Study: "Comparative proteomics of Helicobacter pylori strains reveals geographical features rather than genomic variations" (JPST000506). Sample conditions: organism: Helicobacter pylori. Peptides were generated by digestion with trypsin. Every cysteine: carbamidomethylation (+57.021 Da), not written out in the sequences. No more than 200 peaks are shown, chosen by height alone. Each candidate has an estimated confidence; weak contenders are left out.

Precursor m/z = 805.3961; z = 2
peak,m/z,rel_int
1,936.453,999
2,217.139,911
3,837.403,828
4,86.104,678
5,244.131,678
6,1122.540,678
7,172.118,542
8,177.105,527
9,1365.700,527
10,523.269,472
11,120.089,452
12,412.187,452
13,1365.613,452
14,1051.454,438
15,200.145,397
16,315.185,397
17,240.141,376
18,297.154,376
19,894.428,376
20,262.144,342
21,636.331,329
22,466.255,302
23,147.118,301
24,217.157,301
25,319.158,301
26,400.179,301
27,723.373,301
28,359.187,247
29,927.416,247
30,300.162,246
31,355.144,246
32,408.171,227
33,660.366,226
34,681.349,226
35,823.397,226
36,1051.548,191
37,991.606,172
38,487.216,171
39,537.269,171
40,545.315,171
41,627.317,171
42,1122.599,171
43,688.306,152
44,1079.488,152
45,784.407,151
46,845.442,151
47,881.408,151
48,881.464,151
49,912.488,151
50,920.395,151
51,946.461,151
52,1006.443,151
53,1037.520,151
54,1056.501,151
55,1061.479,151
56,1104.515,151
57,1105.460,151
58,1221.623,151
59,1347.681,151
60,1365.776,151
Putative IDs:
1. MISGVADVNSIGGFSR	very high
Modifications: none | Explained intensity: 39% | Bonds covered: 11 of 15 | Measured neutral mass: 1608.778 Da
Ion assignments:
936.45,y9
217.14,a2
837.40,y8
244.13,y2-18
1122.54,y11
1365.70,y14
523.27,y5
262.14,y2
636.33,y6
466.26,y4
400.18,int. ADVN
723.37,y7
1051.55,y10
1104.52,y11-18
1221.62,y12
1347.68,y14-18